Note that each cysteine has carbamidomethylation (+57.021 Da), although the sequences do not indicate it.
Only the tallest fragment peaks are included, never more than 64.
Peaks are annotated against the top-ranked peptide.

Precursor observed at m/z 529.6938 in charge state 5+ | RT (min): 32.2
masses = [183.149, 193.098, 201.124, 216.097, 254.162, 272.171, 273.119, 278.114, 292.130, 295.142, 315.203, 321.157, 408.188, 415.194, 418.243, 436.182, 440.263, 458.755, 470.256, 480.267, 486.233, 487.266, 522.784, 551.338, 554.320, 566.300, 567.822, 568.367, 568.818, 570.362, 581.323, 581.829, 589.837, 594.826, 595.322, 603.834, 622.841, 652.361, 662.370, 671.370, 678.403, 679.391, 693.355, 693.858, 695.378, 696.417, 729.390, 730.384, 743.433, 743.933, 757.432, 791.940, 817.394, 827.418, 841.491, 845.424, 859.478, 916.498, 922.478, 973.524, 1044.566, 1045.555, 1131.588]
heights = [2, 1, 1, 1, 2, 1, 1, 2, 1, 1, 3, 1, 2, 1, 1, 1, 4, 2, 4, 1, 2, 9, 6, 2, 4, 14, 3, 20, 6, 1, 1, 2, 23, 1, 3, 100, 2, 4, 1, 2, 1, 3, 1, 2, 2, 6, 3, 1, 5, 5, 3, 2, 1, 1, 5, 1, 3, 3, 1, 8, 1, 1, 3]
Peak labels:
  201.12 y(2)-NH3
  216.10 internal SAG
  254.16 internal RP
  273.12 internal SAGG
  278.11 internal GGY
  292.13 internal YQ
  315.20 y(3)
  415.19 b(3)
  458.76 y(8)²⁺
  470.26 b(8)²⁺
  480.27 y(14)³⁺
  486.23 b(4)
  487.27 y(9)²⁺
  522.78 y(10)²⁺
  566.30 y(11)²⁺
  594.83 b(11)-H2O²⁺
  595.32 b(11)-NH3²⁺
  603.83 b(11)²⁺
  622.84 y(12)²⁺
  652.36 b(12)²⁺
  662.37 y(13)-H2O²⁺
  671.37 y(13)²⁺
  679.39 y(6)-NH3
  696.42 y(6)
  757.43 b(14)²⁺
  791.94 b(15)-H2O²⁺
  859.48 y(7)
  916.50 y(8)
  922.48 b(8)-NH3
  973.52 y(9)
  1044.57 y(10)
  1131.59 y(11)
Top candidate: REEAPSLRPVAPPISAGGYQPRPAK
Estimated probability: 0.99
PTMs: none
Calculated mass: 2643.4245 Da
Bonds covered: 13 of 24
Measured neutral mass: 2643.433 Da

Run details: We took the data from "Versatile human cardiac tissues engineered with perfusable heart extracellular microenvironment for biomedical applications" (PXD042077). Sample from Sus scrofa domesticus. Sample details: material: decellularized heart extracellular matrix hydrogel. Cleaved with trypsin. The peptide ions were fragmented by HCD; the mass spectrometer was Q Exactive HF.